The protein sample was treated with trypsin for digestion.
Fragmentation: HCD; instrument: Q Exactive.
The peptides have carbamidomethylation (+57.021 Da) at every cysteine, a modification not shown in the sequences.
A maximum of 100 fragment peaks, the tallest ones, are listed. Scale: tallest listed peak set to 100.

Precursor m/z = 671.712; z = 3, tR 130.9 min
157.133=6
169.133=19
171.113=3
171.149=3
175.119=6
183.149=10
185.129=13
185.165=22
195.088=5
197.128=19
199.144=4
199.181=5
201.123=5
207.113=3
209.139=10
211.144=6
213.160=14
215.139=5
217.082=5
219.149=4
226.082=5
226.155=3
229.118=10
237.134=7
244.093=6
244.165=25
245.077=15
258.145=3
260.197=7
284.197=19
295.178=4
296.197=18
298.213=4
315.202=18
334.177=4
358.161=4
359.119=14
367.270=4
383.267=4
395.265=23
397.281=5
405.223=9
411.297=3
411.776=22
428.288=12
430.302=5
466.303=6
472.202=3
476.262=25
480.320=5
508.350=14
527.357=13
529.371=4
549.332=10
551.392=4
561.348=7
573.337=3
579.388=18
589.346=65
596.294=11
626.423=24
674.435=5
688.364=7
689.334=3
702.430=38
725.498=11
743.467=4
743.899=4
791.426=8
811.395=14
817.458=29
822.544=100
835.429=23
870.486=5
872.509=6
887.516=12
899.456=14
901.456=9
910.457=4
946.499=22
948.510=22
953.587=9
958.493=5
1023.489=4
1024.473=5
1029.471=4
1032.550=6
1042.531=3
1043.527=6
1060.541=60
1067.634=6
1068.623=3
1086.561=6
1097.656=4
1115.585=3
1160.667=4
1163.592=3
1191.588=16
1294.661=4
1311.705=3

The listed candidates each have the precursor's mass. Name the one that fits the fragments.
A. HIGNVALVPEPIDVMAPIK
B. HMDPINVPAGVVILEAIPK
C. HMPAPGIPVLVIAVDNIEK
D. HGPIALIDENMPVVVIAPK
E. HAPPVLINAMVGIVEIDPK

D, that is, HGPIALIDENMPVVVIAPK. The b and y ions that match come to 2 for A, 2 for B, 0 for C, 23 for D and 2 for E.

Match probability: 0.99
Annotated peaks: internal-IA-CO = 157.133, internal-PV-CO = 169.133, internal-VV-CO = 171.149, internal-PI-CO = 183.149, internal-IA = 185.129, internal-VI-CO = 185.165, b2 = 195.088, internal-PV = 197.128, internal-VV = 199.144, internal-ID-CO = 201.123, internal-PI = 211.144, internal-VI = 213.160, internal-DE-CO = 217.082, internal-EN-H2O = 226.082, y2-H2O = 226.155, internal-ID = 229.118, internal-EN = 244.093, y2 = 244.165, internal-DE = 245.077, internal-VIA = 284.197, b6²⁺ = 295.178, internal-PVV = 296.197, internal-IAL = 298.213, y3 = 315.202, internal-IDE = 358.161, internal-DEN = 359.119, internal-VVIA = 383.267, internal-PIAL = 395.265, b4 = 405.223, internal-IALI = 411.297, y8²⁺ = 411.776, y4 = 428.288, internal-IDEN = 472.202, b5 = 476.262, internal-PIALI = 508.350, y5 = 527.357, a6 = 561.348, internal-PVVVIA = 579.388, b6 = 589.346, b11²⁺ = 596.294, y6 = 626.423, a7 = 674.435, b7 = 702.430, y7 = 725.498, b14²⁺ = 743.899, b8 = 817.458, y8 = 822.544, b9 = 946.499, y9 = 953.587, a10 = 1032.550, b10-H2O = 1042.531, b10-NH3 = 1043.527, b10 = 1060.541, y10 = 1067.634, a11 = 1163.592, b11 = 1191.588, y12-NH3 = 1294.661, y12 = 1311.705